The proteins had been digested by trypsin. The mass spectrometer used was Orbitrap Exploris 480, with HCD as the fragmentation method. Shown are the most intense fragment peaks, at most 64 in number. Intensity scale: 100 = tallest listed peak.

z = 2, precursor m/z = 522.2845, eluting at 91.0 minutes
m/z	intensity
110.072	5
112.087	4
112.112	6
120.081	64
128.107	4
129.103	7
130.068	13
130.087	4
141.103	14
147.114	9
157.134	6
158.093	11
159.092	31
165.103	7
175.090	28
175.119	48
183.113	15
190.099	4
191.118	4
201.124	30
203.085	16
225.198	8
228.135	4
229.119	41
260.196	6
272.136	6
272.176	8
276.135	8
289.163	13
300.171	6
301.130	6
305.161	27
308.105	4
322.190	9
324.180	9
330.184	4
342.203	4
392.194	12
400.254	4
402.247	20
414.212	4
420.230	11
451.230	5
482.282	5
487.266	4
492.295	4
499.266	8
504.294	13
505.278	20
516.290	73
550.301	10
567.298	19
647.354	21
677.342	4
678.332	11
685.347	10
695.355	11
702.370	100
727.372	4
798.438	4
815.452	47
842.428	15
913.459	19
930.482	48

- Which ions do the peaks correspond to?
  112.09 → immonium R-NH3
158.09 → y1-NH3+
159.09 → immonium W
175.12 → y1+
201.12 → a2+
228.14 → internal NL
229.12 → b2+
272.14 → y2-NH3+
272.18 → internal LW-CO
289.16 → y2+
300.17 → internal LW
301.13 → internal WN
342.20 → b3+
402.25 → y3+
414.21 → internal LWN
499.27 → y4-NH3+
516.29 → y4+
685.35 → y5-NH3+
702.37 → y5+
815.45 → y6+
913.46 → y7-NH3+
930.48 → y7+

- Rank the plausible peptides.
    LDLWNLNR (confidence 99%)
Probable co-eluting peptide: MAFQFC(+57.02)LK (2+, m/z 522.76): y1+ 147.11, b2+ 203.09, y2+ 260.20, y3+ 420.23, y4+ 567.30, y5+ 695.36, y6+ 842.43